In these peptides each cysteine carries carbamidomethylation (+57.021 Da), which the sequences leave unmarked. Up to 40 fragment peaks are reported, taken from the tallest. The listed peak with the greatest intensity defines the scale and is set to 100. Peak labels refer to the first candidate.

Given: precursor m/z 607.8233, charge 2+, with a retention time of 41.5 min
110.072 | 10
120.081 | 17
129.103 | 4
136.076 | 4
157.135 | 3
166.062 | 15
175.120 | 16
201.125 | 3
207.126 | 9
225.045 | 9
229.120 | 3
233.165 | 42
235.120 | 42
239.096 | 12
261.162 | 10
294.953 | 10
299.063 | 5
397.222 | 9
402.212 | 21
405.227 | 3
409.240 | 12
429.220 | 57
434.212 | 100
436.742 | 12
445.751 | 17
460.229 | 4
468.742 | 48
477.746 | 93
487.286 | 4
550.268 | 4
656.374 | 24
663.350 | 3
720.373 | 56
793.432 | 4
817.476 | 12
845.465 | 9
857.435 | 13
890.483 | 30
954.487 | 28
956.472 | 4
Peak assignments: 175.12 (y(1)), 550.27 (y(4)), 663.35 (y(5)), 720.37 (y(6)), 857.44 (y(7)), 429.22 (y(7)(2+)), 954.49 (y(8)), 477.75 (y(8)(2+)), 261.16 (b(2)), 656.37 (y(6)-64), 793.43 (y(7)-64), 397.22 (y(7)-64(2+)), 890.48 (y(8)-64), 445.75 (y(8)-64(2+)), 468.74 (y(8)-18(2+)), 233.17 (a(2)), 207.13 (int(PH-28)), 235.12 (int(PH)), 405.23 (int(IPHG)), 110.07 (imm(H)), 120.08 (imm(F))
Best candidate: FIPHGLIM[+15.9949]DR 99%
Modifications: oxidation on M8
Elemental formula: C55H87N15O14S
Error: +3.5 ppm
From protein: Hypoxanthine-guanine phosphoribosyltransferase (HPRT1, P00492)
Protein positions: 36-45
Taxon: Homo sapiens
Residues the ladder does not order: F1-I2, I7-D9

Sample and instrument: Sample species: Homo sapiens. How were the ions fragmented? By HCD.